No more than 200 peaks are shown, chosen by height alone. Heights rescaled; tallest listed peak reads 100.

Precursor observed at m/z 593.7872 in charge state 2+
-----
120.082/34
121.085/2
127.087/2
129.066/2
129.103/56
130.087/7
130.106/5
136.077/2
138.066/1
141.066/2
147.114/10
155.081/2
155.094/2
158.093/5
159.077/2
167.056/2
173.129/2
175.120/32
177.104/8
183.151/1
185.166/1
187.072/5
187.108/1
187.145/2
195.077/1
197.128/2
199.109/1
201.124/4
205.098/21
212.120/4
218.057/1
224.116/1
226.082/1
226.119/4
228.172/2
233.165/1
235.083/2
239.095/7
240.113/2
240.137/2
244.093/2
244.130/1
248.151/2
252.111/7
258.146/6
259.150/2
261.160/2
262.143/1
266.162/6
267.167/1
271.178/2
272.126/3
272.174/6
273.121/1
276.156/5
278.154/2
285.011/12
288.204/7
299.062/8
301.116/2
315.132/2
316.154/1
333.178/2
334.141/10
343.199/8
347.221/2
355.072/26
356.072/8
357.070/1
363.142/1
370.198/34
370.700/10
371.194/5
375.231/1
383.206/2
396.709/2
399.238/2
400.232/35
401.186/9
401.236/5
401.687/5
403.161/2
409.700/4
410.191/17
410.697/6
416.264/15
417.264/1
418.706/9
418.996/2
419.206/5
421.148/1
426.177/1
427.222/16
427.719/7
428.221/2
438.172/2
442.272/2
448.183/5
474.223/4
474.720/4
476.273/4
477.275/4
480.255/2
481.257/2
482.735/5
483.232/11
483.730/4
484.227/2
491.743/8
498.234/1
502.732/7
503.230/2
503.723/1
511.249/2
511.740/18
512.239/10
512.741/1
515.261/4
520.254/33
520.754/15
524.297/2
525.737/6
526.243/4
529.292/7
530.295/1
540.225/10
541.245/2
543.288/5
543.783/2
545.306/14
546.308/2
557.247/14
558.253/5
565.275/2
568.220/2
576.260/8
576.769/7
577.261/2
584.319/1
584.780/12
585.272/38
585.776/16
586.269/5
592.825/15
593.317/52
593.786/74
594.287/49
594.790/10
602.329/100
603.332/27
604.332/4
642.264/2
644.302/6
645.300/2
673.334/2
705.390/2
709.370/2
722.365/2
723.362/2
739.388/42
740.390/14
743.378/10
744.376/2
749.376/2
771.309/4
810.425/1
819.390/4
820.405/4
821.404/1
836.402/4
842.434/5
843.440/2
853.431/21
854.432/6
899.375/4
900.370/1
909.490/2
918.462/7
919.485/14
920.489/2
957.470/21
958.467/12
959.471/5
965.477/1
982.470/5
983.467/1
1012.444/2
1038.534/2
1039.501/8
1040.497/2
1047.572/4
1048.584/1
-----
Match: FGENHGEQLR, probability 0.99
PTMs: none
Theoretical neutral mass: 1185.5527 Da
Error: +6.0 ppm
Explained intensity: 56%
Order not fixed by the main ion series: none
Identified fragments: immonium F 120.082, immonium F isotope 121.085, y1-NH3 158.093, internal GE-CO 159.077, y1 175.120, a2 177.104, internal GE 187.072, b2 205.098, internal NH-CO 224.116, internal EN-H2O 226.082, internal EN 244.093, internal NH 252.111, y2-NH3 271.178, y2 288.204, internal GEN 301.116, internal GEQ 315.132, b3 334.141, y6++ 370.198, y6++ isotope 370.700, internal EQL 371.194, y3-NH3 399.238, y3 416.264, y3 isotope 417.264, y7-NH3++ 418.706, y7-NH3++ isotope 419.206, y7++ 427.222, internal GENH 438.172, b4 448.183, y8-H2O++ 482.735, y8-NH3++ 483.232, y8-NH3++ isotope 483.730, y8-NH3++ 2nd isotope 484.227, y8++ 491.743, y9-H2O++ 511.249, y9-NH3++ 511.740, y9-NH3++ isotope 512.239, y9-NH3++ 2nd isotope 512.741, y9++ 520.254, y9++ isotope 520.754, y4 545.306, y4 isotope 546.308, b5-NH3 568.220, y5-H2O 584.319, p-H2O++ 584.780, p-NH3++ 585.272, p-NH3++ isotope 585.776, p++ 593.786, p++ isotope 594.287, p++ 2nd isotope 594.790, y5 602.329, y5 isotope 603.332, y5 2nd isotope 604.332, b6 642.264, y6-NH3 722.365, y6 739.388, y6 isotope 740.390, b7 771.309, y7-NH3 836.402, y7 853.431, y7 isotope 854.432, b8 899.375, y8 982.470, y8 isotope 983.467, b9 1012.444, y9 1039.501, y9 isotope 1040.497

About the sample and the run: Sample source (organism): Arabidopsis thaliana. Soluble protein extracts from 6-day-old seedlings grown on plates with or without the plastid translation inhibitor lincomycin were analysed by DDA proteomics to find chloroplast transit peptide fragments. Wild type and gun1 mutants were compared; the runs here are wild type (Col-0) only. The enzyme used for digestion was trypsin. Instrument of acquisition: Q Exactive.